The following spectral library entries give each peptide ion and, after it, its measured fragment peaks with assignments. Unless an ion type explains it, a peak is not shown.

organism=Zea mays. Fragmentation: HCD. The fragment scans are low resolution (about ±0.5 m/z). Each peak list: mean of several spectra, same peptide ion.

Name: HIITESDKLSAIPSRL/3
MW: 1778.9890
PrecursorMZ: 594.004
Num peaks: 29
223.2 91 a2
251.1 55 b2
346.2 20 b3-18
364.2 20 b3
447.2 7 b4-18
455.2 20 y4-17
456.1 8 y4-17 isotope
472.2 84 y4
473.2 25 y4 isotope
510.3 15 b9-18^2
519.3 11 b9^2
576.4 7 b5-18
585.4 28 y5
586.3 9 y5 isotope
588.2 10 precursor-18^3
598.3 9 b11^2
656.4 41 y6
657.4 16 y6 isotope
709.0 19 y13^2
743.3 100 y7
744.3 52 y7 isotope
765.6 33 y14^2
778.3 12 b7-18
796.3 25 b7
797.3 12 b7 isotope
822.0 10 y15^2
856.5 40 y8
857.5 18 y8 isotope
924.4 11 b8
Reliability: secure